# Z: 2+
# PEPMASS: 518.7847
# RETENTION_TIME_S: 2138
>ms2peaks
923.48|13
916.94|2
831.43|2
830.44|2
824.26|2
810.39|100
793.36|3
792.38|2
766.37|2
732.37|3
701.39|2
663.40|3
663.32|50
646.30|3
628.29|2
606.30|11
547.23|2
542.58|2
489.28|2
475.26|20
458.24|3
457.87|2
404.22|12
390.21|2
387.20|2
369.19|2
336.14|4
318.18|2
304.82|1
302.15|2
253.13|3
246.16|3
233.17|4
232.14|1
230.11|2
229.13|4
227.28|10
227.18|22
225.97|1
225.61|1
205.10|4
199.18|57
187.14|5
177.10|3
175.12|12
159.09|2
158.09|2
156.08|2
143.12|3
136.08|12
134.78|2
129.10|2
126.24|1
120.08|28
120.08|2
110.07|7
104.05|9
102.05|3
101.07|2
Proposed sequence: ILFGMAGTAR, confident
Modifications: none; Theoretical neutral mass: 1035.5535 Da; Precursor error: +1.3 ppm; Cleavages seen: 8 of 9; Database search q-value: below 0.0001
Peaks accounted for: 104.05 = Imm-M | 120.08 = Imm-F | 158.09 = y1-NH3 | 175.12 = y1 | 177.10 = int(FG-CO) | 199.18 = a2 | 205.10 = int(FG) | 227.18 = b2 | 229.13 = y2-NH3 | 230.11 = int(AGT) | 246.16 = y2 | 318.18 = int(LFG) | 336.14 = int(FGM) | 387.20 = y4-NH3 | 404.22 = y4 | 458.24 = y5-NH3 | 475.26 = y5 | 606.30 = y6 | 646.30 = y7-NH3 | 663.32 = y7 | 792.38 = y8-H2O | 793.36 = y8-NH3 | 810.39 = y8 | 923.48 = y9

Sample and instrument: Digest: trypsin. Ion dissociation was performed by HCD.